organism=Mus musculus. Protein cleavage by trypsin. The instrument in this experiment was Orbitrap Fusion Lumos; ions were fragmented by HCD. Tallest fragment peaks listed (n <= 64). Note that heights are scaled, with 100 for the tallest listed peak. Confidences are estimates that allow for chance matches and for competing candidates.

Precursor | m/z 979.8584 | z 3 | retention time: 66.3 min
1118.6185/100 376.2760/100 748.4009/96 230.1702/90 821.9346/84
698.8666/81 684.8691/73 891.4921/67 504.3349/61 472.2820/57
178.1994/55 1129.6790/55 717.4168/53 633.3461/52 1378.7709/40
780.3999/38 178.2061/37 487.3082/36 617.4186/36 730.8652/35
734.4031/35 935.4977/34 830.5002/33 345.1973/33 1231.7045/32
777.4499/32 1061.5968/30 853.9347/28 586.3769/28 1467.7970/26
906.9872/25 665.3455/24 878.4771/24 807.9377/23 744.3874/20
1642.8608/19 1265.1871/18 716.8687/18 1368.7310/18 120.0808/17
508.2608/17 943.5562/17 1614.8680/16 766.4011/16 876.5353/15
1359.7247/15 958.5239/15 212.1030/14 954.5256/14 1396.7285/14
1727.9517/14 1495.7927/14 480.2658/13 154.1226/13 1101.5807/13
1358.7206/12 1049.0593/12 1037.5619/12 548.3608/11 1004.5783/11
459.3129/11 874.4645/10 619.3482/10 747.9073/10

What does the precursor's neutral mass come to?
The expression (m/z − 1.00728) × 3 evaluates to 2936.553 Da.

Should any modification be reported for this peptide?
Yes. To be listed: a TMT 6/10/11-plex tag on the N-terminus, oxidation on M7, carbamidomethylation on C18 and a TMT 6/10/11-plex tag on K21.

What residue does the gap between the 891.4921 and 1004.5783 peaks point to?
Delta = 113.0862; match: leucine or isoleucine (L/I) (residue mass 113.0841).

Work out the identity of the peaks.
- 120.0808: immonium F
- 230.1702: intact tag
- 345.1973: b1
- 376.2760: y1
- 480.2658: a2
- 487.3082: y2-NH3
- 504.3349: y2
- 508.2608: b2
- 617.4186: y3
- 665.3455: b9 2+
- 730.8652: b10 2+
- 744.3874: b4-NH3
- 777.4499: y4
- 780.3999: b11 2+
- 853.9347: b12 2+
- 874.4645: y5-NH3
- 891.4921: y5
- 954.5256: b6-NH3
- 958.5239: p-CH4SO 3+
- 1004.5783: y6
- 1061.5968: y7
- 1118.6185: y8
- 1231.7045: y9
- 1378.7709: y10
- 1396.7285: b10-CH4SO
- 1495.7927: b11-CH4SO
- 1642.8608: b12-CH4SO

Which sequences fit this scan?
(tmt)-DYPRPIM(ox)PNMVFIGGINC(cam)LQK(tmt) (0.95)

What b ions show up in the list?
b1, b2, b9, b10, b11 and b12.

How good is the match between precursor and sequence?
The calculated m/z equals 979.8566; accordingly, the error equals +1.8 ppm.

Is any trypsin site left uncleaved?
None present.